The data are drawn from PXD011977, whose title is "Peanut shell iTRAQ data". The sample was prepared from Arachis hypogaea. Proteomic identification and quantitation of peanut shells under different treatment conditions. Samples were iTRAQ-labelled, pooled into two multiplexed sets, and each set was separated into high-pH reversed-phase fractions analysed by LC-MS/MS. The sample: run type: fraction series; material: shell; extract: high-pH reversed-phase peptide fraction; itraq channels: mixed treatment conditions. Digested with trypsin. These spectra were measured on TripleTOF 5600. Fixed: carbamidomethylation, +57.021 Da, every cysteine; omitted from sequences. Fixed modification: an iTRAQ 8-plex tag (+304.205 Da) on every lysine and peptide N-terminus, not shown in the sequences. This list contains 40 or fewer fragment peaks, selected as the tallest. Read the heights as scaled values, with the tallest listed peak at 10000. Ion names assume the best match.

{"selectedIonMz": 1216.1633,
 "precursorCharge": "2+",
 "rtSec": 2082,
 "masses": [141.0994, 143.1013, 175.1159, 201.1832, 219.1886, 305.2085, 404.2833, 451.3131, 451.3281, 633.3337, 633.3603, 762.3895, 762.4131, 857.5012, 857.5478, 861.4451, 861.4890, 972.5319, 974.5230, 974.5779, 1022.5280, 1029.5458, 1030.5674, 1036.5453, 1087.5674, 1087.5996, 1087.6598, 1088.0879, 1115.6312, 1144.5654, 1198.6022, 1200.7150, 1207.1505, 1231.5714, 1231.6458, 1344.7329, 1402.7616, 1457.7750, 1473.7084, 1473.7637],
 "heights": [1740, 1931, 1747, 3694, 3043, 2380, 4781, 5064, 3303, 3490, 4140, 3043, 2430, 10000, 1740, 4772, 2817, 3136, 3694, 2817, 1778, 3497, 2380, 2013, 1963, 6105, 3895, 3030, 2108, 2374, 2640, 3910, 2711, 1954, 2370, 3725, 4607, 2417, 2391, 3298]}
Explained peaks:
* 451.3131 = y1 +K
* 857.5012 = y5
* 972.5319 = y6 +N(deam)
* 1029.5458 = y7 +G
* 1144.5654 = y8 +D
* 1457.7750 = y11 +LLS
* 404.2833 = b1 +V
* 633.3603 = b3 +ND
* 762.3895 = b4 +E
* 861.4451 = b5 +V
* 1200.7150 = b8 +LLL
* 1402.7616 = b10 +SD
* 1207.1505 = prec-H2O(2+)
Best match: VNDEVLLLSDGN(deam)GTFTK
Match confidence: 0.98
Not ruled out: n/a
Modified residues: deamidation on N12 | Backbone bonds with an ion: 11 of 16 | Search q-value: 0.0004 | Observed mass: 2430.312 Da